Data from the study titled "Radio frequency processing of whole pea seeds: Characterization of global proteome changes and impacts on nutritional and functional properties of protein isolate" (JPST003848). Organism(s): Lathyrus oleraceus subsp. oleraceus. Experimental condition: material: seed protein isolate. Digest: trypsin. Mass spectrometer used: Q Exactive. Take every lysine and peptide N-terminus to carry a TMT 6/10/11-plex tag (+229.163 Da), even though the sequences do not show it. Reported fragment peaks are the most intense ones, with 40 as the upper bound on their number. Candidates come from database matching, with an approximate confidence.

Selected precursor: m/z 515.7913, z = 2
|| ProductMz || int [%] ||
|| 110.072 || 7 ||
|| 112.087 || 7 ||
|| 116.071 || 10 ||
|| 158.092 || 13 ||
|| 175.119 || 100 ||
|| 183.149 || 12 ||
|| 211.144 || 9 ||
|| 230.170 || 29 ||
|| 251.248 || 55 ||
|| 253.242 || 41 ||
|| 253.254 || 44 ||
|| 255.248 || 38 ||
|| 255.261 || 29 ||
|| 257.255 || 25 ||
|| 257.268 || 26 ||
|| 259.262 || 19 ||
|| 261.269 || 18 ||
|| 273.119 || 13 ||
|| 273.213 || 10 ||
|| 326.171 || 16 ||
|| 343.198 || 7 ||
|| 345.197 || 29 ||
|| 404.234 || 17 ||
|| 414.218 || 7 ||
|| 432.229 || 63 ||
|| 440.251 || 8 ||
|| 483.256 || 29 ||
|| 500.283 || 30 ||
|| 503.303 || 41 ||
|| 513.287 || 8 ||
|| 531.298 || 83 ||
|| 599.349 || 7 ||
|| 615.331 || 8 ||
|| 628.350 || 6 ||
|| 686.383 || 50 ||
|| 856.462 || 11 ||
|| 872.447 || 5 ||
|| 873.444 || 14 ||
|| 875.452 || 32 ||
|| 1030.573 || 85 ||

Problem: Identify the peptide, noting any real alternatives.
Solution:
* DSVPLDR 0.99

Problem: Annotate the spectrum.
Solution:
  175.119 y1
  500.283 y4
  599.349 y5
  686.383 y6
  345.197 b1
  432.229 b2
  531.298 b3
  628.350 b4
  856.462 b6
  158.092 y1-NH3
  273.119 y2-NH3
  483.256 y4-NH3
  414.218 b2-H2O
  513.287 b3-H2O
  404.234 a2
  503.303 a3
  1030.573 precursor
  183.149 int PL-CO
  211.144 int PL
  326.171 int PLD
  112.087 immonium R-NH3
  230.170 cleaved tag

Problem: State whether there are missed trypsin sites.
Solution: No missed cleavages.

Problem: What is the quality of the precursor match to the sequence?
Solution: The theoretical m/z is 515.7902, which gives an error of +2.2 ppm.